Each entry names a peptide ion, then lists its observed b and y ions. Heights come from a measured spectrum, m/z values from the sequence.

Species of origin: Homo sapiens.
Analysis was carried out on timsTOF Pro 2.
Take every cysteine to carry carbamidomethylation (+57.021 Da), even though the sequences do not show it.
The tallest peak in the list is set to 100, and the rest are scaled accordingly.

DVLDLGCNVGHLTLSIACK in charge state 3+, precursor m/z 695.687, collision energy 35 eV
307.143,62 [y2]
328.187,38 [b3]
378.181,54 [y3]
443.214,50 [b4]
491.265,35 [y4]
521.789,52 [y9 2+]
550.300,49 [y10 2+]
578.297,26 [y5]
613.319,21 [b6]
656.856,70 [y12 2+]
691.381,32 [y6]
736.871,44 [y13 2+]
765.382,81 [y14 2+]
792.428,54 [y7]
821.924,35 [y15 2+]
879.437,76 [y16 2+]
889.959,46 [b17 2+]
905.512,20 [y8]
935.979,100 [y17 2+]
1042.571,34 [y9]
1099.593,26 [y10]
1312.704,31 [y12]

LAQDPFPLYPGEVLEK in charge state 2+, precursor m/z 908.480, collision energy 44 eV
185.128,4 [b2]
276.155,5 [y2]
313.187,14 [b3]
389.239,12 [y3]
428.214,73 [b4]
488.308,11 [y4]
525.267,14 [b5]
617.350,7 [y5]
672.335,40 [b6]
674.372,8 [y6]
769.388,11 [b7]
771.425,100 [y7]
882.472,14 [b8]
934.488,34 [y8]
1045.535,18 [b9]
1047.572,9 [y9]
1142.588,3 [b10]
1144.625,52 [y10]
1199.609,1 [b11]
1291.693,6 [y11]
1328.652,3 [b12]
1388.746,12 [y12]
1427.721,2 [b13]
1503.773,4 [y13]

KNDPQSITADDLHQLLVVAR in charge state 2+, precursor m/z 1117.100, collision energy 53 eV
358.172,50 [b3]
444.293,100 [y4]
583.283,57 [b5]
670.315,36 [b6]
670.461,40 [y6]
783.400,53 [b7]
798.520,84 [y7]
884.447,26 [b8]
935.578,33 [y8]
955.484,29 [b9]
1048.663,55 [y9]
1070.511,27 [b10]
1163.690,69 [y10]
1435.681,42 [b13]

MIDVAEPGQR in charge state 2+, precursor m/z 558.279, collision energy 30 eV
360.159,26 [b3]
457.252,70 [y4]
459.227,19 [b4]
530.264,26 [b5]
586.294,46 [y5]
657.331,100 [y6]
659.307,18 [b6]
756.360,14 [b7]
756.400,37 [y7]
871.427,83 [y8]
984.511,29 [y9]

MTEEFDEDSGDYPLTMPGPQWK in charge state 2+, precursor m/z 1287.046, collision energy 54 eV
491.181,25 [b4]
558.303,34 [y4]
615.325,33 [y5]
712.378,100 [y6]
753.276,26 [b6]
843.418,28 [y7]
882.319,33 [b7]
944.466,35 [y8]
997.346,36 [b8]
1057.550,7 [y9]
1141.399,49 [b10]
1154.603,46 [y10]
1256.426,39 [b11]
1317.666,10 [y11]
1419.489,27 [b12]
1576.746,36 [y14]

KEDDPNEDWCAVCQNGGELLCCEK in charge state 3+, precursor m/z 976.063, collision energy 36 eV
373.172,91 [b3]
436.186,63 [y3]
488.199,46 [b4]
596.217,63 [y4]
680.759,76 [b11 2+]
709.301,52 [y5]
730.293,92 [b12 2+]
810.309,55 [b13 2+]
822.385,100 [y6]
828.337,47 [b7]
874.338,90 [b14 2+]
899.373,31 [y15 2+]
943.364,39 [b8]
951.427,58 [y7]
959.870,80 [b16 2+]
988.381,62 [b17 2+]
1052.902,97 [b18 2+]
1065.470,62 [y9]
1109.444,58 [b19 2+]
1129.443,88 [b9]
1165.986,65 [b20 2+]
1289.474,53 [b10]
1360.511,73 [b11]
1459.579,39 [b12]
1467.603,44 [y12]

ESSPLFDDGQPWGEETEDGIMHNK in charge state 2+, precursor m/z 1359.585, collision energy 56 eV
261.156,85 [y2]
398.215,39 [y3]
699.361,88 [y6]
1044.478,29 [y9]
1076.453,41 [b10]
1359.584,100 [y12]
1359.585,68 [b12]

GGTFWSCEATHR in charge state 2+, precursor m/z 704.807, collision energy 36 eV
312.178,51 [y2]
484.263,71 [y4]
549.246,52 [b5]
613.305,41 [y5]
636.278,52 [b6]
773.336,69 [y6]
860.368,100 [y7]
1046.447,58 [y8]
1193.516,34 [y9]
1294.563,92 [y10]

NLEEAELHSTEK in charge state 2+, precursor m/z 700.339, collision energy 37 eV
357.177,100 [b3]
464.235,96 [y4]
486.219,25 [b4]
601.294,28 [y5]
686.299,21 [b6]
714.378,28 [y6]
799.383,57 [b7]
843.421,49 [y7]
914.458,24 [y8]
1043.500,42 [y9]
1172.543,37 [y10]

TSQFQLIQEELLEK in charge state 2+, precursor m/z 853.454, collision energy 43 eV
317.146,47 [b3]
464.214,69 [b4]
502.324,82 [y4]
592.273,100 [b5]
631.366,49 [y5]
705.357,41 [b6]
760.409,61 [y6]
888.467,80 [y7]
1001.551,55 [y8]
1114.635,41 [y9]
1242.694,41 [y10]
1389.762,64 [y11]